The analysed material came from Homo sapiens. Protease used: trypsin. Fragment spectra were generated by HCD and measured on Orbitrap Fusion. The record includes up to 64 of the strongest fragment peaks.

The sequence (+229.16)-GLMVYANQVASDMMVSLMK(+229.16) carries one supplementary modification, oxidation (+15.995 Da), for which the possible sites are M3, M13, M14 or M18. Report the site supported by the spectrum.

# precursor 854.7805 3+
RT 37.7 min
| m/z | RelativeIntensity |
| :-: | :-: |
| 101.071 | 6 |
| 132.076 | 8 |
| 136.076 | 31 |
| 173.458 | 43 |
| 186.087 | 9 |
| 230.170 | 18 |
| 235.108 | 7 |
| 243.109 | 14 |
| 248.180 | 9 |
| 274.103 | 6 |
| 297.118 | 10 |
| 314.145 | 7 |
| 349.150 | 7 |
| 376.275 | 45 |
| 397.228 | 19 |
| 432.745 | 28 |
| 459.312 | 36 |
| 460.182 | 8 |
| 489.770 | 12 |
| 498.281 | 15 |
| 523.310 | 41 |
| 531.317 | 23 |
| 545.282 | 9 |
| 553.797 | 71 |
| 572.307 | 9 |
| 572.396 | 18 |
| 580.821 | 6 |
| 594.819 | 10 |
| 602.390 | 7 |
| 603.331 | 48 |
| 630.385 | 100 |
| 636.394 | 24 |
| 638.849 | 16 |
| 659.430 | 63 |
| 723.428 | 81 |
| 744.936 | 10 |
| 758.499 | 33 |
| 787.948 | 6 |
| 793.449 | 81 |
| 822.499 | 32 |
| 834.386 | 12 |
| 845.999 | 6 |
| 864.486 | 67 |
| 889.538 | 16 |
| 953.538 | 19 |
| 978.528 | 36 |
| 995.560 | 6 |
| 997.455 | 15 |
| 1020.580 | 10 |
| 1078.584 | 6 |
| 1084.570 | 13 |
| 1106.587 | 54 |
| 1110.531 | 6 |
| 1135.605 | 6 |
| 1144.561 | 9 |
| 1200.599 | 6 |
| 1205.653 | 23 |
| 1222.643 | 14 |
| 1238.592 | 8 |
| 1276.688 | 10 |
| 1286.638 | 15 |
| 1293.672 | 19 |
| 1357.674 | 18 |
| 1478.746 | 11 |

On the basis of y2 at 523.310, y4 at 723.428 and y5 at 822.499, the site that fits is M18, not M14. The ion evidence from y2 at 523.310, y4 at 723.428 and y5 at 822.499 matches a modified M18 and not a modification on M13. The fragment evidence, b4 at 630.385, y4 at 723.428 and b5 at 793.449, agrees with M18 but not with M3. The modification resides on M18; written in full, (+229.16)-GLMVYANQVASDMMVSLM(+15.99)K(+229.16).

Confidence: 99%
What each peak is: imm(Q) = 101.071 | imm(Y) = 136.076 | internal AN = 186.087 | tag ion = 230.170 | internal YA = 235.108 | internal NQ = 243.109 | internal ASD = 274.103 | internal ANQ = 314.145 | internal YAN = 349.150 | y1 = 376.275 | y2-CH4SO = 459.312 | y2 = 523.310 | b3 = 531.317 | y3-CH4SO = 572.396 | a4 = 602.390 | b4 = 630.385 | y3 = 636.394 | y4-CH4SO = 659.430 | y4 = 723.428 | y5-CH4SO = 758.499 | b5 = 793.449 | y5 = 822.499 | b6 = 864.486 | y6-CH4SO = 889.538 | y6 = 953.538 | b7 = 978.528 | y7-CH4SO = 1020.580 | y7 = 1084.570 | b8 = 1106.587 | y8-CH4SO = 1135.605 | b9 = 1205.653 | y9-CH4SO = 1222.643 | b10 = 1276.688 | y9 = 1286.638 | y10-CH4SO = 1293.672 | y10 = 1357.674 | b12 = 1478.746